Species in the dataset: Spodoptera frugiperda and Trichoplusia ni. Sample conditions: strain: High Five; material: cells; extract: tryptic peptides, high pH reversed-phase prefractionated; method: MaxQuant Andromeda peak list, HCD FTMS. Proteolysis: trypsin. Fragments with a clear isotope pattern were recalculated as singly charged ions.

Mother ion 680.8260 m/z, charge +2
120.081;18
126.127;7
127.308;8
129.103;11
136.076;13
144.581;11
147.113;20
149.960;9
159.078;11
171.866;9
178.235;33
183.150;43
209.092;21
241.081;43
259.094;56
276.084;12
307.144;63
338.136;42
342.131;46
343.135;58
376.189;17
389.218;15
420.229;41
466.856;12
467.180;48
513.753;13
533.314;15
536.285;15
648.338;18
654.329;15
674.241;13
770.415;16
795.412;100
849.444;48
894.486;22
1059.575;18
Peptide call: (pyro)-QPEEVFDIIC(cam)K
How sure: 99%
Modified residues: cyclisation to pyroglutamate on the N-terminus and carbamidomethylation on C10
Molecular formula: C61H93N13O20S
Matched intensity: 56%
Bond coverage: 9 of 10
Measured neutral mass: 1359.637 Da
Order not fixed by the main ion series: Q1-P2
Annotated peaks: immonium F = 120.081, y1-H2O = 129.103, y1 = 147.113, b2 = 209.092, EE-H2O internal = 241.081, EE internal = 259.094, y2 = 307.144, b3 = 338.136, EVF internal = 376.189, y3 = 420.229, b4 = 467.180, y4 = 533.314, y5 = 648.338, y6 = 795.412, y7 = 894.486